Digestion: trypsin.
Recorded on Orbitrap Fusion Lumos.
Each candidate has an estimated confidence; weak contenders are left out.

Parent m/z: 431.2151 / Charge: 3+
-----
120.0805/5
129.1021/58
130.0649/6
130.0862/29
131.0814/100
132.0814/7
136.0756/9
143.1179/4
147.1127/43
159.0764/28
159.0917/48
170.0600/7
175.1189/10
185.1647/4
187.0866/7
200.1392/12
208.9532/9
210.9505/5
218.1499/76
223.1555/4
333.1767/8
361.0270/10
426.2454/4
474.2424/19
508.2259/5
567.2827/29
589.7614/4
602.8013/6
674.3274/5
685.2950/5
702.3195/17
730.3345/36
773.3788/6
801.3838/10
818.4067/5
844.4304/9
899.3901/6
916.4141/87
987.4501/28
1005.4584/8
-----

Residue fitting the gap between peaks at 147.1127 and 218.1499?
Here the gap is 71.0372, a match for alanine (A) with its residue mass of 71.0371.

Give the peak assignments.
- y1 +K, 147.11
- y2 +A, 218.15
- y3 +D, 333.18
- y8(2+), 474.24
- y9(2+) +W, 567.28
- y10(2+) +A, 602.80
- b2 +SA, 159.08
- y1-H2O, 129.10
- y1-NH3, 130.09
- y2-H2O, 200.14
- a2, 131.08
- immonium W, 159.09

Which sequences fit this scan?
SAWTREEVDAK [99%]

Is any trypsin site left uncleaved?
No cut occurred after R5, so the count is 1.

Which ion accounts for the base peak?
Ion a2 is the peak at m/z 131.0814: the first 2 residues (SA), charge 1+, minus CO.

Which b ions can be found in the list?
b2.

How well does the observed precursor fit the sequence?
The theoretical value, m/z 431.2141, yields a relative error of +2.4 ppm.